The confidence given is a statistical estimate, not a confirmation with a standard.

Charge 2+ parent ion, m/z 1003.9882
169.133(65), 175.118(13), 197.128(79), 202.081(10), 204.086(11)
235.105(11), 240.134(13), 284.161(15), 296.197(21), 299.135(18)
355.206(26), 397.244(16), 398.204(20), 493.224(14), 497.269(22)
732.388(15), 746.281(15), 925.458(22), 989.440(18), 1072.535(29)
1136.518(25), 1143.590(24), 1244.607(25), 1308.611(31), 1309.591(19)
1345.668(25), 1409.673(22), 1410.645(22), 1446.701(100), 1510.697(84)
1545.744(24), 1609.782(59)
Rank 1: NSPVVTTTAFMQM[Oxidation]LDHAK
Confidence: moderate, 70%
Close rivals: NSPVVTTTAFM[Oxidation]QMLDHAK [very low, 30%]
Positional isomers that this scan does not fully resolve.
Protein: Guanylate cyclase (MEDL_20073, A0A8S3RGD5)
Labelled peaks (best match):
m/z 202.081: b2
m/z 284.161: internal SPV
m/z 296.197: internal PVV
m/z 299.135: b3
m/z 355.206: y3
m/z 397.244: internal PVVT
m/z 398.204: b4
m/z 497.269: b5
m/z 925.458: y8-CH4SO
m/z 989.440: y8
m/z 1136.518: y9
m/z 1244.607: y11-CH4SO
m/z 1308.611: y11
m/z 1409.673: y12
m/z 1446.701: y13-CH4SO
m/z 1510.697: y13
m/z 1609.782: y14

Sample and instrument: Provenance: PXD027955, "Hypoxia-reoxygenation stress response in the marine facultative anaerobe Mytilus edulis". Sample: Mytilus edulis. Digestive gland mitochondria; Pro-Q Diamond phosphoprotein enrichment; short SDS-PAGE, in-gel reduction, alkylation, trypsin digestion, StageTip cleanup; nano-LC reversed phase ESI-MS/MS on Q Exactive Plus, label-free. Recorded for this sample: material: digestive gland mitochondria; extract: phosphoprotein enrichment; treatment: hypoxia-reoxygenation (10 min anoxia, 15 min reoxygenation). The peptides result from digestion with trypsin.